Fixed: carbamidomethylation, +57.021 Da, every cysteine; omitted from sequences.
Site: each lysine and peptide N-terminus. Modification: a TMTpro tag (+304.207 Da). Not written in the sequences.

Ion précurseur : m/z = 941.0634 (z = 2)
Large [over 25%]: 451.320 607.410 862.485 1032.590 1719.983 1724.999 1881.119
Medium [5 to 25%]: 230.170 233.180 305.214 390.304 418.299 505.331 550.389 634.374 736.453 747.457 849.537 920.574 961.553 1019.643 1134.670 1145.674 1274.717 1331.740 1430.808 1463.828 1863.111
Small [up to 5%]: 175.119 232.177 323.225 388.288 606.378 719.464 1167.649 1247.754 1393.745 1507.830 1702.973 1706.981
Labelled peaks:
y1 451.320
y2 550.389
y3 607.410
y4 736.453
y5 849.537
y6 920.574
y7 1019.643
y8 1134.670
y9 1247.754
y11 1463.828
b1 418.299
b2 505.331
b3 634.374
b4 747.457
b5 862.485
b6 961.553
b7 1032.590
b8 1145.674
b9 1274.717
b10 1331.740
b11 1430.808
a1 390.304
a3 606.378
a4 719.464
parent 1881.119
tag ion 305.214
Rank 1: LSEIDVALEGVK 99%
Chemical formula: C72[13C]14H147N15[15N]4O26
Cleavages seen: 11 of 11
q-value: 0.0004
Protein match: EF-hand domain-containing protein D1 (EFHD1, A0A9F2QWZ2)
Protein positions: 181-192
Taxon: Python bivittatus
Measured neutral mass: 1880.112 Da
Order not fixed by the main ion series: none

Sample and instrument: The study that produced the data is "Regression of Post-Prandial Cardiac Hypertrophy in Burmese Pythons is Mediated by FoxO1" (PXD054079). Sample origin: Python bivittatus. Experimental condition: material: heart ventricle tissue; mixed: pooled feeding timepoints (TMT multiplex). enzyme=trypsin. The data come from Q Exactive HF-X. Fragment peaks have been charge-reduced to 1+ wherever their charge could be determined.